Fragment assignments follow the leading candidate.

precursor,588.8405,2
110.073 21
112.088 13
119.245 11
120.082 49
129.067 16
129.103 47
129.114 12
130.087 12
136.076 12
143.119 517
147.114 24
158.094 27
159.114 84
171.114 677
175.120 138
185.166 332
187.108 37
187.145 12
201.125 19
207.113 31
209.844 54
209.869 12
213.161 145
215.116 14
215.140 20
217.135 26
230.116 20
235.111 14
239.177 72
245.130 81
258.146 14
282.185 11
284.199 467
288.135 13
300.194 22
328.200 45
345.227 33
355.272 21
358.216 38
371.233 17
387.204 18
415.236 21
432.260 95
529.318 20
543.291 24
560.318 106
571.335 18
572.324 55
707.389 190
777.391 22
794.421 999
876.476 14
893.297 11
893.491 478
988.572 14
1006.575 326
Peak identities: y1 +R 175.120; y3 +GL 345.227; y4 +S 432.260; y5 +Q 560.318; y6 +F 707.389; y7 +S 794.421; y8 +V 893.491; y9 +L 1006.575; b2 +AV 171.114; b3 +L 284.199; y1-NH3 158.094; y3-NH3 328.200; y4-NH3 415.236; y5-NH3 543.291; y7-NH3 777.391; y9-H2O 988.572; a2 143.119; internal VS-CO 159.114; internal VL-CO 185.166; internal VS 187.108; internal SF-CO 207.113; internal VL 213.161; internal SF 235.111; internal SGL 258.146; internal LVS-H2O 282.185; internal LVS 300.194; imm. R-NH3 112.088; imm. F 120.082; imm. R 129.114
Rank 1: AVLVSFQSGLR
Match confidence: very strong, 99%
Mods: none; Elemental formula: C53H89N15O15; Share of listed intensity explained: 88%; Backbone bonds with an ion: 8 of 10; Protein: Putative dipeptidase YtjP (ytjP, O34944); Location: 204-214; Measured neutral mass: 1175.666 Da

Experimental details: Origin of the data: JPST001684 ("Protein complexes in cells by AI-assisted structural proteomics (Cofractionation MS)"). Sample source (organism): Bacillus subtilis subsp. subtilis str. 168. Experimental condition: strain: 168. Proteolysis was carried out with trypsin. Acquisition instrument: Q Exactive.